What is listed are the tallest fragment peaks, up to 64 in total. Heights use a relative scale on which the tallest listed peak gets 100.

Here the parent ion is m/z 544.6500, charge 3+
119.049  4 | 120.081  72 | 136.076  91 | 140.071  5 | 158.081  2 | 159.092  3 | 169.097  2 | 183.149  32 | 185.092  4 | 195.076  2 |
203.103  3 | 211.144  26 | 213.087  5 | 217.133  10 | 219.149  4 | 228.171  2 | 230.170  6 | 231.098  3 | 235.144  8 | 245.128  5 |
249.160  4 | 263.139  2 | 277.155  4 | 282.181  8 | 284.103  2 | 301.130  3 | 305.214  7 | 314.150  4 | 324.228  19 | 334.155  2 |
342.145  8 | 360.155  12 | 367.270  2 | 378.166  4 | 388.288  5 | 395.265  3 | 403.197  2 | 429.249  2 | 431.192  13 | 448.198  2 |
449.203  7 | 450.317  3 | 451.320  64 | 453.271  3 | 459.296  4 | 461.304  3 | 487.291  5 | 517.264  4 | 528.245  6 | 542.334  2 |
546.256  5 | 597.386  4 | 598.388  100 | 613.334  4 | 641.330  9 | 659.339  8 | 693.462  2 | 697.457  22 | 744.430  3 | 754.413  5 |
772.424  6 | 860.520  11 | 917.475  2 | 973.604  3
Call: ETFAPILYVFK(+304.21), 0.99
Modified residues: a TMTpro tag on K11
Elemental formula: C75[13C]7H123N13[15N]2O19
Theoretical neutral mass: 1630.9295 Da
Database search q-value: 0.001
Species: Rattus norvegicus
Precursor neutral mass: 1630.928 Da
Interpreted peaks: {"immonium F": 120.081, "immonium Y": 136.076, "AP internal": 169.097, "PI-CO internal": 183.149, "a2": 203.103, "PI internal": 211.144, "b2-H2O": 213.087, "b2": 231.098, "YV-CO internal": 235.144, "LY-CO internal": 249.160, "YV internal": 263.139, "LY internal": 277.155, "API internal": 282.181, "tag ion": 305.214, "PIL internal": 324.228, "b3-H2O": 360.155, "b3": 378.166, "APIL internal": 395.265, "FAPI internal": 429.249, "b4-H2O": 431.192, "b4": 449.203, "y1": 451.320, "PILY internal": 487.291, "b5-H2O": 528.245, "b5": 546.256, "y2": 598.388, "b6-H2O": 641.330, "b6": 659.339, "y3": 697.457, "a7": 744.430, "b7-H2O": 754.413, "b7": 772.424, "y4": 860.520, "b8-H2O": 917.475, "y5": 973.604}

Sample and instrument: Organism: Rattus norvegicus. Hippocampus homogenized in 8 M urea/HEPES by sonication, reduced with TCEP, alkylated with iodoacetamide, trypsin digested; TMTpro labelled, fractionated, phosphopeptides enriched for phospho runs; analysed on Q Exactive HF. Conditions of this sample: material: hippocampus; time: young adult (8 weeks old at start); tmt mix: ethanol gavage and water gavage rats; fraction: 13. Digestion of the proteins employed trypsin. Instrument of acquisition: Q Exactive HF.